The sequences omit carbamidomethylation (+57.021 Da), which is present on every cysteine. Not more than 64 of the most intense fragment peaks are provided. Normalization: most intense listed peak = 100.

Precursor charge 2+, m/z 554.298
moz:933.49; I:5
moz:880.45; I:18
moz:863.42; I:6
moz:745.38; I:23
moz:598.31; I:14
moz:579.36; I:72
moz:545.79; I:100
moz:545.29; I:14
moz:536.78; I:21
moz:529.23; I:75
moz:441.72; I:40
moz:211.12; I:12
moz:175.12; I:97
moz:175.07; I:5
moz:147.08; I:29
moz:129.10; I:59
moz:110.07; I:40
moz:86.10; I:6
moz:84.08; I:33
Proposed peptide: ARGEDYKLR
P(correct): 0.90
Other candidates: none in contention
Calculated mass: 1106.5833 Da
Intensity explained: 65%
Cleavages seen: 3 of 8
Source protein: Threonine--tRNA ligase (thrS, Q88K27)
Protein positions: 150-158
Precursor neutral mass: 1106.581 Da
Order not shown by the fragments: A1-R2, G3-D5, Y6-L8
Peak assignments:
moz:933.49; I:5; ion:?
moz:880.45; I:18; ion:y7
moz:863.42; I:6; ion:y7-NH3
moz:745.38; I:23; ion:?
moz:598.31; I:14; ion:?
moz:579.36; I:72; ion:y4
moz:545.79; I:100; ion:precursor-NH3++
moz:545.29; I:14; ion:precursor-H2O++
moz:536.78; I:21; ion:?
moz:529.23; I:75; ion:b5
moz:441.72; I:40; ion:?
moz:211.12; I:12; ion:b2-NH3
moz:175.12; I:97; ion:y1
moz:175.07; I:5; ion:?
moz:147.08; I:29; ion:?
moz:129.10; I:59; ion:?
moz:110.07; I:40; ion:?
moz:86.10; I:6; ion:L/I immonium
moz:84.08; I:33; ion:K-NH3 immonium

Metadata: Organism of origin: Pseudomonas putida KT2440. Recorded for this sample: strain: PaW85 (KT2440 isogenic); material: whole cells; genotype: wild type; medium: M9 glucose + casamino acids; time: mid-log phase. enzyme=trypsin. These spectra were measured on LTQ Orbitrap XL.